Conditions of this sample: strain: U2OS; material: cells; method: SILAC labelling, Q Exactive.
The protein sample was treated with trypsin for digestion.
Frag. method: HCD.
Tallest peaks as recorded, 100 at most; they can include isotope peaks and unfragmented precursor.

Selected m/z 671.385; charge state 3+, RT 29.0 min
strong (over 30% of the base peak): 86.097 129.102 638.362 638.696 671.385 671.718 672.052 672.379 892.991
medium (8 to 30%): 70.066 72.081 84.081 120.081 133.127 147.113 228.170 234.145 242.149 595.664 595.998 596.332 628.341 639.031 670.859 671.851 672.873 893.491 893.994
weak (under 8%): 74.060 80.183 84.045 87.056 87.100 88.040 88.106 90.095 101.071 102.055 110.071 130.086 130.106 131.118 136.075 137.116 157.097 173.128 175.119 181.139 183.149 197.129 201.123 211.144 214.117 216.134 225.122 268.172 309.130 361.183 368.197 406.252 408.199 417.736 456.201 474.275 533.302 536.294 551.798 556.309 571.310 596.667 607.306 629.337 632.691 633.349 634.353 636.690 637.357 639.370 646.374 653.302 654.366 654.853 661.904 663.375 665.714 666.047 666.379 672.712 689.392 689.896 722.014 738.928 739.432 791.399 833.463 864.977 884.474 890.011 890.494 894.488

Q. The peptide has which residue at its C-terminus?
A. It is lysine (K).

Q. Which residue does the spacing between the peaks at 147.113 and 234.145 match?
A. The gap amounts to 87.032; the matching residue is serine (S) at residue mass 87.032.

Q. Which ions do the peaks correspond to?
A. 147.11 y(1) +K, 74.06 y(1)^2, 234.15 y(2) +S, 533.30 y(9)^2, 689.39 y(12)^2 +AQI, 738.93 y(13)^2 +V, 892.99 y(17)^2, 595.66 y(17)^3, 638.36 y(18)^3 +K, 228.17 b(2) +VK, 536.29 b(6), 417.74 b(9)^2 +VAQ, 474.28 b(10)^2 +I, 833.46 b(16)^2, 890.01 b(17)^2 +I, 129.10 y(1)-18, 130.09 y(1)-17, 216.13 y(2)-18, 884.47 y(17)-17^2, 211.14 b(2)-17, 665.71 parent-17^3, 671.39 parent^3, 309.13 GGGH internal, 72.08 imm. V, 84.05 imm. Q-17, 84.08 imm. K-17, 86.10 imm. L/I, 101.07 imm. Q, 110.07 imm. H, 136.08 imm. Y, 87.10 imm. L/I 13C, 130.11 y(1)-18 13C, 596.00 y(17)^3 13C, 596.33 y(17)^3 13C2, 596.67 y(17)^3 13C3, 638.70 y(18)^3 13C, 639.03 y(18)^3 13C2, 639.37 y(18)^3 13C3, 666.05 parent-17^3 13C, 666.38 parent-17^3 13C2, 671.72 parent^3 13C, 672.05 parent^3 13C2, 689.90 y(12)^2 13C, 739.43 y(13)^2 13C, 893.49 y(17)^2 13C, 893.99 y(17)^2 13C2, 894.49 y(17)^2 13C3

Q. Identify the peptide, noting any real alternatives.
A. VKGGGHVAQIYAIRQSISK, high, 99%